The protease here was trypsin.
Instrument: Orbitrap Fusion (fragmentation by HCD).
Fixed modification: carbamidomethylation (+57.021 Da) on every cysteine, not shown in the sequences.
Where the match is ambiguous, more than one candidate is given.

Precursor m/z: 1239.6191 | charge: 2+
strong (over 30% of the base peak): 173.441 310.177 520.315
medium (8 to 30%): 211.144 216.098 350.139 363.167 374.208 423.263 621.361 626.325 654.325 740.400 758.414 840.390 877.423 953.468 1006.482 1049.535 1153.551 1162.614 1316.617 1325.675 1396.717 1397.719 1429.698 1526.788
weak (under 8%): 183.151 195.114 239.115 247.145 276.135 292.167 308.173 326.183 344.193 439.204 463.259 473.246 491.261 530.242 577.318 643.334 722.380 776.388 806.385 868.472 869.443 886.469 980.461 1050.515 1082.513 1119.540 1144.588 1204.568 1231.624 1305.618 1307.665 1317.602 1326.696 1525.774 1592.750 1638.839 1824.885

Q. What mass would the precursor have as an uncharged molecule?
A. In daltons, 2477.224, from (m/z − 1.00728) × 2.

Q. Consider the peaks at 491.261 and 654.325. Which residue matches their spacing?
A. They sit 163.064 apart, and that matches tyrosine (Y) (residue mass 163.063).

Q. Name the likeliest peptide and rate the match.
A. KSQFYGEIEAYLYQHTPLYK
Confidence: 99%

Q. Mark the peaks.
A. 520.315 [y4+] | 310.177 [y2+] | 621.361 [y5+] | 211.144 [internal PL] | 840.390 [b7+] | 758.414 [y6+] | 216.098 [internal SQ] | 363.167 [internal SQF] | 1049.535 [y8+] | 740.400 [y6-H2O+] | 953.468 [b8+] | 1153.551 [b10+] | 374.208 [internal PLY] | 626.325 [a5+] | 654.325 [b5+] | 1526.788 [y12+ isotope] | 1325.675 [y10+] | 1162.614 [y9+] | 423.263 [y3+] | 1316.617 [b11+] | 1397.719 [y11+ isotope] | 1396.717 [y11+] | 1429.698 [b12+] | 276.135 [internal QF] | 1525.774 [y12+] | 1824.885 [y15+] | 1638.839 [y13+] | 239.115 [internal HT] | 183.151 [internal PL-CO] | 886.469 [y7+] | 1082.513 [b9+] | 344.193 [b3+] | 869.443 [y7-NH3+] | 491.261 [b4+] | 292.167 [y2-H2O+] | 326.183 [b3-H2O+] | 473.246 [b4-H2O+] | 1592.750 [b13+] | 1307.665 [y10-H2O+] | 868.472 [y7-H2O+]

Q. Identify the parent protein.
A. Major outer membrane protein (HMPREF0397_1003, D5RCR8), residues 260 to 279.

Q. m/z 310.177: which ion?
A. You are looking at y2+ at m/z 310.177, which corresponds to the last 2 residues (YK), charge 1+.